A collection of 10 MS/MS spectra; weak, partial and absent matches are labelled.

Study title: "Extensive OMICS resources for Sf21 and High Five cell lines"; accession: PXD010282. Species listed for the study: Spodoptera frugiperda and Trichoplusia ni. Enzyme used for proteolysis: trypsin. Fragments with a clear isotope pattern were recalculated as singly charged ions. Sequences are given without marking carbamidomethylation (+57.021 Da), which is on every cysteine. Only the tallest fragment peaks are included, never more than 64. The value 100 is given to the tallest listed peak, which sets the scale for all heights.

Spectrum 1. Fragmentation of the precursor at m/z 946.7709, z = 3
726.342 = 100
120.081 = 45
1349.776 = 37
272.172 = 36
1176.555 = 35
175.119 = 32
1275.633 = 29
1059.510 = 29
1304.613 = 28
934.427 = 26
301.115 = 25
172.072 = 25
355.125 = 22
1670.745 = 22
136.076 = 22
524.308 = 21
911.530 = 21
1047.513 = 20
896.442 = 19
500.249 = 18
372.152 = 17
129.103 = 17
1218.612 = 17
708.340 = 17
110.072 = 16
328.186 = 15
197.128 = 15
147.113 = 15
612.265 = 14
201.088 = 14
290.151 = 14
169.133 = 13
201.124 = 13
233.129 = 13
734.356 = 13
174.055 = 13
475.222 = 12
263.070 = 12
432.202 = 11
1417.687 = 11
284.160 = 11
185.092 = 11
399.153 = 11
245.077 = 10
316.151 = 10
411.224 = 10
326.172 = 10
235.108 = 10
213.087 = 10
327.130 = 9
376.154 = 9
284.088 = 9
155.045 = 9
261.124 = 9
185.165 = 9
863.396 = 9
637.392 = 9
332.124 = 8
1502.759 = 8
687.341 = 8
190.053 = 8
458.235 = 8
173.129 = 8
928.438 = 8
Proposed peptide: GNEAVSLDFSFPDADNVYGIPEHTDK as its M+1 isotope
Conf.: very likely, 90%
Alternative assignments: n/a
Calculated monoisotopic mass: 2836.2828 Da | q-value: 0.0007 | Observed mass: 2837.291 Da (M+1 peak)
Identified fragments: 726.342 = y(6), 120.081 = imm(F), 1059.510 = y(9), 301.115 = b(3), 172.072 = b(2), 355.125 = b(4)-NH3, 136.076 = imm(Y), 896.442 = y(8), 500.249 = y(4), 372.152 = b(4), 129.103 = y(1)-H2O, 110.072 = imm(H), 147.113 = y(1), 612.265 = y(5)-NH3, 399.153 = internal PDAD, 316.151 = internal SLD, 284.088 = b(3)-NH3, 155.045 = b(2)-NH3

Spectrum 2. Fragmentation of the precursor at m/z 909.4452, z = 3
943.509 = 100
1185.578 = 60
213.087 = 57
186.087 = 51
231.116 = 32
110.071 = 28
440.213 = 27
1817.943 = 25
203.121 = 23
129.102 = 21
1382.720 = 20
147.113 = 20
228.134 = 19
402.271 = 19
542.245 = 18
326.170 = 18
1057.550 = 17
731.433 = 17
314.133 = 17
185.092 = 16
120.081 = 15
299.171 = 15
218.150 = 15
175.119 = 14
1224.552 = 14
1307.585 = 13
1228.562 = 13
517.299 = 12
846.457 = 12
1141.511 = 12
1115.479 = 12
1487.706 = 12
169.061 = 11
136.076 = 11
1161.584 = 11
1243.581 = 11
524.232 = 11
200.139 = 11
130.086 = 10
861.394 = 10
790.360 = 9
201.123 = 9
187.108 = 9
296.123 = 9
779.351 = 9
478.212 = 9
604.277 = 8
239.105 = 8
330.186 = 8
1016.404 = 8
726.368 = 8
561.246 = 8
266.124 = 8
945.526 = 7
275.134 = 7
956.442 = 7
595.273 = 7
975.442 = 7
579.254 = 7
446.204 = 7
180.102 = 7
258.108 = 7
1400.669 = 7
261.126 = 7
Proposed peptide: ANIM(ox)MAVHQETTPDLNPDTLDALAK as its M+1 isotope
Conf.: very likely, 85%
Alternative assignments: ANIMM(ox)AVHQETTPDLNPDTLDALAK as its M+1 isotope, long shot, 10%
Calculated monoisotopic mass: 2724.3099 Da | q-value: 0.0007 | Observed mass: 2725.314 Da (M+1 peak)
Identified fragments (best match): 943.509 = y(9), 186.087 = b(2), 110.071 = imm(H), 440.213 = internal PDLN, 129.102 = y(1)-H2O, 1382.720 = y(13), 147.113 = y(1), 402.271 = y(4), 542.245 = internal PDTLD, 326.170 = internal PDL, 1057.550 = y(10), 731.433 = y(7), 314.133 = internal TPD, 299.171 = b(3), 218.150 = y(2), 1224.552 = b(11)-H2O, 517.299 = y(5), 846.457 = y(8), 1141.511 = b(10), 169.061 = b(2)-NH3, 200.139 = y(2)-H2O, 130.086 = y(1)-NH3, 201.123 = y(2)-NH3, 296.123 = internal TPD-H2O, 446.204 = b(4)

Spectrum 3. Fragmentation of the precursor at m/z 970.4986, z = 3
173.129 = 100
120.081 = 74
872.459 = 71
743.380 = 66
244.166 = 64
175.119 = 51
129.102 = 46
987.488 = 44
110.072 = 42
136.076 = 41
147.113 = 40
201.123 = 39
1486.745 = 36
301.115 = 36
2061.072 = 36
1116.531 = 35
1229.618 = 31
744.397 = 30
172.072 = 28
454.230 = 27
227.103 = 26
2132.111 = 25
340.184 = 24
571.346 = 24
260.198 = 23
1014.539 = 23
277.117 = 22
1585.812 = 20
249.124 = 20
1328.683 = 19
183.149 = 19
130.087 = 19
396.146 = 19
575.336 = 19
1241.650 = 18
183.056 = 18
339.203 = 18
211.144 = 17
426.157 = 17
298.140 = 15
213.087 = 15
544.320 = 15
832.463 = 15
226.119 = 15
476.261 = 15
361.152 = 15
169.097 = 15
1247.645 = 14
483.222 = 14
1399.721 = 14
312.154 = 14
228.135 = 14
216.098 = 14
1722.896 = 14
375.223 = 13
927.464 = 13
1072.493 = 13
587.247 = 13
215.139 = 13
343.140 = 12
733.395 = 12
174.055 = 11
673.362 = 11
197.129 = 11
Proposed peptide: SINGELYAPLQHVSAVLEN(deam)GAAEQAGIR as its M+1 isotope
Conf.: very likely, 90%
Alternative assignments: n/a
Calculated monoisotopic mass: 2907.4726 Da | Observed mass: 2908.474 Da (M+1 peak)
Identified fragments: 173.129 = a(2), 872.459 = y(9), 175.119 = y(1), 987.488 = y(10), 110.072 = imm(H), 136.076 = imm(Y), 201.123 = b(2), 1486.745 = y(15), 301.115 = internal NGE, 2061.072 = y(20), 1116.531 = y(11), 1229.618 = y(12), 744.397 = y(7), 172.072 = internal NG, 2132.111 = y(21), 1585.812 = y(16), 1328.683 = y(13), 183.149 = internal PL-CO, 339.203 = internal PLQ, 211.144 = internal PL, 298.140 = b(3)-NH3, 544.320 = y(5), 476.261 = internal PLQH, 169.097 = internal AP, 483.222 = b(5)-H2O, 1399.721 = y(14), 228.135 = internal IN, 1722.896 = y(17), 927.464 = b(9)-H2O, 673.362 = y(6)

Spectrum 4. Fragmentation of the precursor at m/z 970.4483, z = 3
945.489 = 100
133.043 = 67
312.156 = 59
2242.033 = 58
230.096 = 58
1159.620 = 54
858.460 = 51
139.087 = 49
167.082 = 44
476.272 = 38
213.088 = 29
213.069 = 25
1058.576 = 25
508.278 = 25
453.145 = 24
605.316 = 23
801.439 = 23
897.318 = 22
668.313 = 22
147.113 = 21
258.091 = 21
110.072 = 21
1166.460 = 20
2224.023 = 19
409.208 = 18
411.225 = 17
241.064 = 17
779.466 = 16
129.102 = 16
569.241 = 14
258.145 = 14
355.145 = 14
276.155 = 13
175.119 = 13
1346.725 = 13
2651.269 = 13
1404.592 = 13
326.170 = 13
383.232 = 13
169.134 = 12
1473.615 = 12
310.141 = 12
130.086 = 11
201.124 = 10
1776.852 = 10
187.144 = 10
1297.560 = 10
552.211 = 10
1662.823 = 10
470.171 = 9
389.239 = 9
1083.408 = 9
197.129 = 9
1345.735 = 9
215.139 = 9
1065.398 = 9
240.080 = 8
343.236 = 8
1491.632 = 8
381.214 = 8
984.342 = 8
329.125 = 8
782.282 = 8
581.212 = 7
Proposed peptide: CPPDVVPACHNSN(deam)DSVTISGPVESLEK
Conf.: likely, 70%
Alternative assignments: CPPDVVPACHN(deam)SNDSVTISGPVESLEK, long shot, 25%
Observed mass: 2908.323 Da
Identified fragments (best match): 945.489 = y(9), 133.043 = a(1), 312.156 = internal PDV, 2242.033 = y(21), 230.096 = a(2), 1159.620 = y(11), 858.460 = y(8), 476.272 = y(4), 213.088 = internal PD, 1058.576 = y(10), 508.278 = internal PPDVV, 605.316 = y(5), 801.439 = y(7), 668.313 = b(6), 147.113 = y(1), 258.091 = b(2), 110.072 = imm(H), 2224.023 = y(21)-H2O, 409.208 = internal PPDV, 411.225 = internal PDVV, 129.102 = y(1)-H2O, 569.241 = b(5), 258.145 = y(2)-H2O, 355.145 = b(3), 276.155 = y(2), 326.170 = internal PVE, 169.134 = internal VP-CO, 310.141 = internal PPD, 130.086 = y(1)-NH3, 201.124 = internal VT, 1776.852 = y(17), 187.144 = internal TI-CO, 1662.823 = y(16), 470.171 = b(4), 389.239 = y(3), 197.129 = internal VP, 1345.735 = y(13), 215.139 = internal TI, 240.080 = b(2)-H2O

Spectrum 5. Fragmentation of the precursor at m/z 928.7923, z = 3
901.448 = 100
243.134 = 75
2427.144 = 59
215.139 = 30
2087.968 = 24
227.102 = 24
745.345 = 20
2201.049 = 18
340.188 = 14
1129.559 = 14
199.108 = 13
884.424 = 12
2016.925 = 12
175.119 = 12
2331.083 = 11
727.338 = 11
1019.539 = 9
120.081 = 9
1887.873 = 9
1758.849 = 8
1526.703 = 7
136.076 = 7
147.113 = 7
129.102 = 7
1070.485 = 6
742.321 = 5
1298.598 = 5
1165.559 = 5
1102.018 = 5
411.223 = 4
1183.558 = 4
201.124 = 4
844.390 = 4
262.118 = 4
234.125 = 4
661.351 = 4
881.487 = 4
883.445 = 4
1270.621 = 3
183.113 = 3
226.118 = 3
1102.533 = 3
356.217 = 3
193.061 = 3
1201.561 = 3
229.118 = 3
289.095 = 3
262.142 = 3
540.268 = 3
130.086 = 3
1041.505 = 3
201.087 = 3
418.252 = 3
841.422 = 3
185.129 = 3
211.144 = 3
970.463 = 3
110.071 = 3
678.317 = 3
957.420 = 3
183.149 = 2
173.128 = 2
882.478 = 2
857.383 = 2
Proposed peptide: IEIPELAEECQLIDLDPEQESRR as its M+2 isotope
Conf.: near certain, 99%
Alternative assignments: n/a
Calculated monoisotopic mass: 2781.3491 Da | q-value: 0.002 | Observed mass: 2783.355 Da (M+2 peak)
Identified fragments: 901.448 = y(7), 243.134 = b(2), 2427.144 = y(20), 215.139 = a(2), 2087.968 = y(17), 227.102 = internal PE, 2201.049 = y(18), 340.188 = internal EIP, 1129.559 = y(9), 199.108 = internal PE-CO, 884.424 = y(7)-NH3, 2016.925 = y(16), 175.119 = y(1), 727.338 = internal PEQESR, 1887.873 = y(15), 1758.849 = y(14), 1165.559 = y(19)++, 411.223 = internal PELA, 201.124 = internal ID-CO, 883.445 = y(7)-H2O, 1270.621 = y(21)++, 356.217 = b(3), 229.118 = internal ID, 289.095 = internal CQ, 540.268 = internal PELAE, 201.087 = internal AE, 418.252 = y(3), 185.129 = internal LA, 211.144 = internal IP, 183.149 = internal IP-CO

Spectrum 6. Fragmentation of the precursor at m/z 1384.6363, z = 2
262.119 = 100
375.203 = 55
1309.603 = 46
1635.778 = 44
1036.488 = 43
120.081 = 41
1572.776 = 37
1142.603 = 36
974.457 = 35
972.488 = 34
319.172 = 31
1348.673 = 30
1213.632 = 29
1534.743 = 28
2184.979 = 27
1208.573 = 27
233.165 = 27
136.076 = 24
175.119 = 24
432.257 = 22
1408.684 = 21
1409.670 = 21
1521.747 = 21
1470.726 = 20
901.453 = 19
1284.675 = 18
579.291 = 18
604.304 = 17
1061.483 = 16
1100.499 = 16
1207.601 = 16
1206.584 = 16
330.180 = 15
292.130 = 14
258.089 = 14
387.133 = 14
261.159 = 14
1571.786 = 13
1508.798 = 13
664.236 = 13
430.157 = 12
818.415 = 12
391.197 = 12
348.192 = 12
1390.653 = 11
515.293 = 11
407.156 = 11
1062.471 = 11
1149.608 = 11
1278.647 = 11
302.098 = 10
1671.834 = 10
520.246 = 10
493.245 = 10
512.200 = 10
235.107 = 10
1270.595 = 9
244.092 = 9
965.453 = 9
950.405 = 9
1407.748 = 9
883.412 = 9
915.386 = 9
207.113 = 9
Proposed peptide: FISFSPCENYIVTFSPTGDRGEDK as its M+2 isotope
Conf.: very likely, 85%
Alternative assignments: n/a
Calculated monoisotopic mass: 2765.2643 Da | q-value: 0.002 | Protein match: Eukaryotic translation initiation factor 3 subunit B (LOC118264488, A0A2H1VIP1) | Observed mass: 2767.258 Da (M+2 peak)
Identified fragments: 1309.603 = y(12), 120.081 = imm(F), 974.457 = y(9), 2184.979 = y(19), 1208.573 = y(11), 233.165 = a(2), 136.076 = imm(Y), 1408.684 = y(13), 1521.747 = y(14), 604.304 = y(5), 1061.483 = y(10), 330.180 = b(3)-H2O, 387.133 = internal PCE, 261.159 = b(2), 664.236 = internal PCENY, 391.197 = internal NYI, 348.192 = b(3), 1390.653 = y(13)-H2O, 407.156 = internal ENY, 302.098 = internal GED, 950.405 = b(8)-H2O

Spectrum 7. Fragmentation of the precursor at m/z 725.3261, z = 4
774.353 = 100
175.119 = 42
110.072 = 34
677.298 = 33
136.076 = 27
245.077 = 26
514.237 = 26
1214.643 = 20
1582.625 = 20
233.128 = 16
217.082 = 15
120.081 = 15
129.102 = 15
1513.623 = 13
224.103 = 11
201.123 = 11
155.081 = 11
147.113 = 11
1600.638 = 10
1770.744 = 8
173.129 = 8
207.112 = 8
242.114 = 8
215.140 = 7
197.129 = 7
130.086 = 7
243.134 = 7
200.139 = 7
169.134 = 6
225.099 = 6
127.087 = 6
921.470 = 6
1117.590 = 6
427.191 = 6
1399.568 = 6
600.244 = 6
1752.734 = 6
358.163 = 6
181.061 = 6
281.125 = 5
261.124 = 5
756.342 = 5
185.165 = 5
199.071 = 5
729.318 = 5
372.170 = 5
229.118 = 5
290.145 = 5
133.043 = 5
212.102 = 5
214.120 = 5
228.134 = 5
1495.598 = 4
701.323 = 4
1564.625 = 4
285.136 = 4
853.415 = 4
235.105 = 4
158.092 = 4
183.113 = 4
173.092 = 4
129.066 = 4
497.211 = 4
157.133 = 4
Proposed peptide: DELSFHW(kyn)GGDHNNSLGPGSLPYSHDR
Conf.: long shot, 35%
Alternative assignments: n/a
Observed mass: 2897.275 Da
Identified fragments: 774.353 = y(6), 175.119 = y(1), 110.072 = imm(H), 677.298 = y(5), 136.076 = imm(Y), 245.077 = b(2), 514.237 = y(4), 1582.625 = b(14)-H2O, 233.128 = internal PY-CO, 217.082 = a(2), 120.081 = imm(F), 1513.623 = b(13), 224.103 = internal PGS-H2O, 201.123 = internal LS, 155.081 = internal GP, 1600.638 = b(14), 1770.744 = b(16), 173.129 = internal LS-CO, 242.114 = internal PGS, 215.140 = internal EL-CO, 243.134 = internal EL, 225.099 = internal SH, 127.087 = internal GP-CO, 1399.568 = b(12), 600.244 = internal PYSHD, 1752.734 = b(16)-H2O, 358.163 = b(3), 261.124 = internal PY, 756.342 = y(6)-H2O, 729.318 = b(6), 290.145 = y(2), 212.102 = internal GPG, 1495.598 = b(13)-H2O, 701.323 = a(6), 285.136 = internal FH, 158.092 = y(1)-NH3, 183.113 = internal LS-H2O, 497.211 = y(4)-NH3

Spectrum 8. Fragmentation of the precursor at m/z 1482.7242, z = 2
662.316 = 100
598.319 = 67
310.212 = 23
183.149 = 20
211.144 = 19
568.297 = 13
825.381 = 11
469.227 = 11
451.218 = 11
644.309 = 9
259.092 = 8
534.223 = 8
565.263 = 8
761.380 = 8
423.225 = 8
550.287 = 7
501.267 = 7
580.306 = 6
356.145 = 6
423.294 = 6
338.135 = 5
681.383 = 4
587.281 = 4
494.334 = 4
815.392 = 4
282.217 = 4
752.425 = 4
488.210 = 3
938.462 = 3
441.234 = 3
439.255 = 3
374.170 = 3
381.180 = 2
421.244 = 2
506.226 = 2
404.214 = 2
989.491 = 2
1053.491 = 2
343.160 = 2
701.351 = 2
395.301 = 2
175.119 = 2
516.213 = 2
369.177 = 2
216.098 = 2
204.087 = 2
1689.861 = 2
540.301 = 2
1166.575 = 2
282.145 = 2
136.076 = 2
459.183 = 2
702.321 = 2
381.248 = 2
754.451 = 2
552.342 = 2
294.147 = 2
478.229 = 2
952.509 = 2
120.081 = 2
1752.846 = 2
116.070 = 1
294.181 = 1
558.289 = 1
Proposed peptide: EEPIVIASQQDPFENVLDLYPPSSM(ox)K as its M+2 isotope
Conf.: near certain, 98%
Alternative assignments: n/a
Calculated monoisotopic mass: 2961.4318 Da | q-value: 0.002 | Protein match: Ubiquitin-protein ligase E3A (LOC118263371, A0A2H1VIH1) | Observed mass: 2963.434 Da (M+2 peak)
Identified fragments: 662.316 = y(6), 598.319 = y(6)-CH4SO, 310.212 = internal PIV, 183.149 = internal PI-CO, 211.144 = internal PI, 568.297 = b(5), 825.381 = y(7), 469.227 = b(4), 451.218 = b(4)-H2O, 644.309 = y(6)-H2O, 259.092 = b(2), 565.263 = y(5), 761.380 = y(7)-CH4SO, 550.287 = b(5)-H2O, 501.267 = y(5)-CH4SO, 356.145 = b(3), 423.294 = internal PIVI, 338.135 = b(3)-H2O, 681.383 = b(6), 587.281 = internal PFENV, 494.334 = internal PIVIA, 752.425 = b(7), 488.210 = internal QDPF, 938.462 = y(8), 441.234 = a(4), 439.255 = internal EPIV, 374.170 = internal PFE, 381.180 = y(3), 404.214 = y(4)-CH4SO, 989.491 = y(9)-CH4SO, 1053.491 = y(9), 343.160 = internal ENV, 516.213 = internal PPSSM(ox), 369.177 = internal PPSS, 216.098 = internal SQ, 540.301 = a(5), 1166.575 = y(10), 282.145 = internal PPS, 136.076 = imm(Y), 459.183 = internal SQQD, 294.147 = y(2), 120.081 = imm(F), 1752.846 = y(15)

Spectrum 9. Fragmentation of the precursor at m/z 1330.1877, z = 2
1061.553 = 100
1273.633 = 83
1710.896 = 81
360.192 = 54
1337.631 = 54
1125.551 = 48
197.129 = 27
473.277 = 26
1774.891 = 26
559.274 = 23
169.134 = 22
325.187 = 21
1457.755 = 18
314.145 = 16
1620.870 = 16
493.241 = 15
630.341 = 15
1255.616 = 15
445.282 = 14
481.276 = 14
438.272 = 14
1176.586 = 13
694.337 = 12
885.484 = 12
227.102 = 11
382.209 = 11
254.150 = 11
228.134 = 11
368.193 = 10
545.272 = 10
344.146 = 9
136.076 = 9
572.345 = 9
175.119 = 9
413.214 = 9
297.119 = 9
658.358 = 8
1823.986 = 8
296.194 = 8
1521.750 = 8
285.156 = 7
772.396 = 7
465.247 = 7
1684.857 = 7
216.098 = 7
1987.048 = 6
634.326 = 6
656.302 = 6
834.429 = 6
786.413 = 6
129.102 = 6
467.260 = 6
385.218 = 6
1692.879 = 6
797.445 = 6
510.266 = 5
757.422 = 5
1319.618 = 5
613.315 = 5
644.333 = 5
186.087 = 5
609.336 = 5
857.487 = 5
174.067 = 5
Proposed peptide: VQGGAPVYLPGVAIPN(deam)GGIGFPM(ox)FQR
Conf.: very likely, 90%
Alternative assignments: n/a
Calculated monoisotopic mass: 2658.3628 Da | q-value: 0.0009 | Observed mass: 2658.361 Da
Identified fragments: 1061.553 = y(10)-CH4SO, 1273.633 = y(12)-CH4SO, 1710.896 = y(17)-CH4SO, 360.192 = internal PVY, 1337.631 = y(12), 1125.551 = y(10), 473.277 = internal PVYL, 1774.891 = y(17), 325.187 = internal GAPV, 1457.755 = y(14)-CH4SO, 314.145 = internal QGGA, 493.241 = b(6)-NH3, 438.272 = internal PGVAI, 1176.586 = y(11)-CH4SO, 694.337 = y(5), 885.484 = b(9), 254.150 = internal PGV, 228.134 = b(2), 136.076 = imm(Y), 175.119 = y(1), 413.214 = b(5), 1823.986 = y(18)-CH4SO, 1521.750 = y(14), 285.156 = b(3), 772.396 = b(8), 1987.048 = y(19)-CH4SO, 834.429 = y(7)-CH4SO, 385.218 = a(5), 510.266 = b(6), 186.087 = internal GGA, 609.336 = b(7), 857.487 = a(9)

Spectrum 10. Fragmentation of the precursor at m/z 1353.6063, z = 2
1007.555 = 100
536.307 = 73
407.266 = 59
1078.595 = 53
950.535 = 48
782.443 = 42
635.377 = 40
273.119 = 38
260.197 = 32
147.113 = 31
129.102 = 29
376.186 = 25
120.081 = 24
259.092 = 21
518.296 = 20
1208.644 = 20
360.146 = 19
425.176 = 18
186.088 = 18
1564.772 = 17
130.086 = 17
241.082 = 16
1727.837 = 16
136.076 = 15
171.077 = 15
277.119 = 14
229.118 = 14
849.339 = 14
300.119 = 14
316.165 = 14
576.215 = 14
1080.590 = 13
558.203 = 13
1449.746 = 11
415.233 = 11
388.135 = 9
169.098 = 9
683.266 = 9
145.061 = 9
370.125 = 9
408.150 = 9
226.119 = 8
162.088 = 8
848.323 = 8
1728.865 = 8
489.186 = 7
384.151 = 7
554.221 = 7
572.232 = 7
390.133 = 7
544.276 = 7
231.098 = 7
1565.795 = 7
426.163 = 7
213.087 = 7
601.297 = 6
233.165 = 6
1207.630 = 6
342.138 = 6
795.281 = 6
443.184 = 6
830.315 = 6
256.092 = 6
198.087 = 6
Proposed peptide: SGQSTEEEMYN(deam)NQEAGPAFVEFLK
Conf.: toss-up, 50%
Alternative assignments: SGQSTEEEMYNNQEAGPAFVEFLK as its M+1 isotope, long shot, 30%; SGQSTEEEMYNN(deam)QEAGPAFVEFLK, long shot, 5%
Observed mass: 2705.198 Da
Identified fragments (best match): 1007.555 = y(9), 536.307 = y(4), 407.266 = y(3), 1078.595 = y(10), 950.535 = y(8), 782.443 = y(6), 635.377 = y(5), 273.119 = b(3), 260.197 = y(2), 147.113 = y(1), 129.102 = y(1)-H2O, 376.186 = internal FVE, 120.081 = imm(F), 259.092 = internal EE, 518.296 = y(4)-H2O, 360.146 = b(4), 186.088 = internal GQ, 1564.772 = y(14), 130.086 = y(1)-NH3, 241.082 = internal EE-H2O, 1727.837 = y(15), 136.076 = imm(Y), 277.119 = internal EF, 229.118 = internal VE, 316.165 = internal PAF, 1449.746 = y(13), 415.233 = internal PAFV, 388.135 = internal EEE, 169.098 = internal PA, 145.061 = b(2), 370.125 = internal EEE-H2O, 226.119 = internal AGP, 848.323 = b(8), 489.186 = internal TEEE, 572.232 = b(6)-H2O, 390.133 = internal EEM, 544.276 = internal PAFVE, 231.098 = internal TE, 213.087 = internal TE-H2O, 1207.630 = y(11), 342.138 = b(4)-H2O, 443.184 = b(5)-H2O, 830.315 = b(8)-H2O, 256.092 = b(3)-NH3